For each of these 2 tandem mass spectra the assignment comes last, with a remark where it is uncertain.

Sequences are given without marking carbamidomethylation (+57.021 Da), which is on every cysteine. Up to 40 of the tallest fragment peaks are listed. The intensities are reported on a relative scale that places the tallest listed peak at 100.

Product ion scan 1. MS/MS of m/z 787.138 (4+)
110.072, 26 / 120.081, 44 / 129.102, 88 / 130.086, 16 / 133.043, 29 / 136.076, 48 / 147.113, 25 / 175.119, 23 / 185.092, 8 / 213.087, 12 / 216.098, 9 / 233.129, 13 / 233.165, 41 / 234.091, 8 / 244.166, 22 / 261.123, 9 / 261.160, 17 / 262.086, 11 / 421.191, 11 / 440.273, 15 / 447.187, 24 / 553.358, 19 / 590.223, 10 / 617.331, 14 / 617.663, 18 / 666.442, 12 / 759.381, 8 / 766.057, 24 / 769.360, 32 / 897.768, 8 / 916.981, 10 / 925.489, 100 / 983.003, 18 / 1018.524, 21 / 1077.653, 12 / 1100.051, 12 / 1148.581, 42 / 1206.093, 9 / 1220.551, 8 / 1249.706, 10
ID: FLCTGGVDPYADPNTCKGDSGGPLIIHKR - 99%
Bond coverage: 14 of 28
Peak identities:
m/z 110.072: immonium H
m/z 120.081: immonium F
m/z 133.043: immonium C(cam)
m/z 136.076: immonium Y
m/z 175.119: y(1)
m/z 185.092: internal DP-CO
m/z 213.087: internal DP
m/z 216.098: internal NT
m/z 233.129: internal PY-CO
m/z 233.165: a(2)
m/z 234.091: internal CT-CO
m/z 261.123: internal PY
m/z 261.160: b(2)
m/z 262.086: internal CT
m/z 421.191: b(3)
m/z 440.273: y(3)
m/z 447.187: internal DPYA
m/z 553.358: y(4)
m/z 617.331: y(17)+++
m/z 617.663: y(17)+++ iso1
m/z 666.442: y(5)
m/z 766.057: y(21)+++
m/z 916.981: y(17)-NH3++
m/z 925.489: y(17)++
m/z 983.003: y(18)++
m/z 1018.524: y(19)++
m/z 1077.653: y(10)
m/z 1100.051: y(20)++
m/z 1148.581: y(21)++
m/z 1206.093: y(22)++
m/z 1249.706: y(12)

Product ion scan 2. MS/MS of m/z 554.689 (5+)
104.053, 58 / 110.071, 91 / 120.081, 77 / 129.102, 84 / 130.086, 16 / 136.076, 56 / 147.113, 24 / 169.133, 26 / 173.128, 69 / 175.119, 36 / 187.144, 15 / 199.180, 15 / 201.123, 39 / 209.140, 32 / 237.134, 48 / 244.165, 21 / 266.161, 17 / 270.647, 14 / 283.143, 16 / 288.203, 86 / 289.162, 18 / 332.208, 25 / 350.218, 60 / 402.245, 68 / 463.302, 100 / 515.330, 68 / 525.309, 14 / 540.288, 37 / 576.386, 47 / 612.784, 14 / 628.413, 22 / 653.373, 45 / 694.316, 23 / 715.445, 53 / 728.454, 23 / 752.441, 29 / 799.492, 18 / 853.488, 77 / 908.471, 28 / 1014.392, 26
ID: HVIIIMTDGLHNM(ox)GGDPVTVIHDIR - 55% / HVIIIM(ox)TDGLHNMGGDPVTVIHDIR - 30%
The fragments leave the site open.
Peak identities, assuming the first:
m/z 104.053: immonium M
m/z 110.071: immonium H
m/z 173.128: internal VT-CO
m/z 175.119: y(1)
m/z 201.123: internal VT
m/z 209.140: a(2)
m/z 237.134: b(2)
m/z 270.647: y(4)++
m/z 288.203: y(2)
m/z 332.208: b(3)-H2O
m/z 350.218: b(3)
m/z 463.302: b(4)
m/z 525.309: y(9)++
m/z 540.288: y(4)
m/z 576.386: b(5)
m/z 653.373: y(5)
m/z 752.441: y(6)
m/z 853.488: y(7)

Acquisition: Digestion of the proteins employed trypsin. The data come from Q Exactive HF-X.